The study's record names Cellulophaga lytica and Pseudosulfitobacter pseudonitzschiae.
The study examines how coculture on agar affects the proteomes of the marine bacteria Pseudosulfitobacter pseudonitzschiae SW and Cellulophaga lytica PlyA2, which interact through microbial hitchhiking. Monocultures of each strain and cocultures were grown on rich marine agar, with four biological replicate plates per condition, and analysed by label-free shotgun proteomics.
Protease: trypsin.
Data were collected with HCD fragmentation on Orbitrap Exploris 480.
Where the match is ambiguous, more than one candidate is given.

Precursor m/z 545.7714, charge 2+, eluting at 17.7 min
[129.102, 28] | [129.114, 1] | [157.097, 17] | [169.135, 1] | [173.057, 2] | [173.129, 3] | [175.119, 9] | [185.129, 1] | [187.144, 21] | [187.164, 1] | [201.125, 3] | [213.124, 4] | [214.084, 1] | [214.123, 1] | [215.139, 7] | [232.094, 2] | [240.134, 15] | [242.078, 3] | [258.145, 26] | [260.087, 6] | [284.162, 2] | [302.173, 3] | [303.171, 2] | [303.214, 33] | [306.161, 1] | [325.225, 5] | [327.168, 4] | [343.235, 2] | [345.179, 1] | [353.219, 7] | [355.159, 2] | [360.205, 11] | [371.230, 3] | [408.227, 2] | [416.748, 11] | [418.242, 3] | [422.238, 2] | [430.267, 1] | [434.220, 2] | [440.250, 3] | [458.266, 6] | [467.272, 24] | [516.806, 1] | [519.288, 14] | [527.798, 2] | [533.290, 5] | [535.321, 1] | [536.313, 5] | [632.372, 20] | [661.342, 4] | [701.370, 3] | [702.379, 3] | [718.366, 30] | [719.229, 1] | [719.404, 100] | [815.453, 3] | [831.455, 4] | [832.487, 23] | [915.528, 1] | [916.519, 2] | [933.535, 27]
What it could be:
1. DGSIGQVQMR 90%
Elemental formula: C43H75N15O16S
Precursor error: +4.2 ppm
Protein: TonB family protein (Celly_1880, F0RCK6)
Residues: 188-197
Annotated peaks: 129.114 -> R immonium | 173.057 -> b2 | 175.119 -> y1 | 232.094 -> a3 | 242.078 -> b3-H2O | 260.087 -> b3 | 306.161 -> y2 | 355.159 -> b4-H2O | 434.220 -> y3 | 533.290 -> y4 | 661.342 -> y5 | 718.366 -> y6 | 831.455 -> y7
Looks chimeric with: GVTISITDKR, 2+, precursor 545.32. Ions: 157.097 -> b2 | 258.145 -> b3 | 303.214 -> y2 | 371.230 -> b4 | 418.242 -> y3 | 458.266 -> b5 | 519.288 -> y4 | 632.372 -> y5 | 719.404 -> y6 | 832.487 -> y7 | 933.535 -> y8